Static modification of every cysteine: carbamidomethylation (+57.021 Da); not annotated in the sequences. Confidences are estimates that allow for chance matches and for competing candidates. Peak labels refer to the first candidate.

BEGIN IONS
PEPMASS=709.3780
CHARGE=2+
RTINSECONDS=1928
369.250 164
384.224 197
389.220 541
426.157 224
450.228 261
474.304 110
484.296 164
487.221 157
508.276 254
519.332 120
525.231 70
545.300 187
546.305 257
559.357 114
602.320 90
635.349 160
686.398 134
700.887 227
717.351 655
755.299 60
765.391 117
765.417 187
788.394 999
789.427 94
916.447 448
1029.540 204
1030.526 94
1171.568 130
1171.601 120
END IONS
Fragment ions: 545.30 is y5, 717.35 is y7, 788.39 is y8, 916.45 is y9, 1029.54 is y10, 1171.60 is y12, 389.22 is b4, 484.30 is b5-H2O, 384.22 is int AAIQ
Best match: FVAAIQAGDAEAVR (90%)
Molecular formula: C62H100N18O20
Error: +3.7 ppm
Cleavages seen: 6 of 13
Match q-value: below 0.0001
Source protein: SnoaL-like domain protein (CCNA_02392, A0A0H3CBY9)
Organism: Caulobacter vibrioides
Neutral mass: 1416.741 Da
Stretches of unproven order: F1-V2, G8-D9, A10-R14

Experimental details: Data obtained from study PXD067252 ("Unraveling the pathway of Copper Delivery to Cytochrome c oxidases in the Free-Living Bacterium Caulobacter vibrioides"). The sample material stems from Caulobacter vibrioides NA1000. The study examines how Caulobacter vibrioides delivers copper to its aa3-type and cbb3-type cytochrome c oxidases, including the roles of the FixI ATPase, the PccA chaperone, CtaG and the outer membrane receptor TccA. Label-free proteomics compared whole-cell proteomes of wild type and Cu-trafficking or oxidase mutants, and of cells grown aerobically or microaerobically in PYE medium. Conditions of this sample: strain: NA1000; material: whole cells. Proteins were digested with trypsin. The experiment used timsTOF Pro as its mass spectrometer.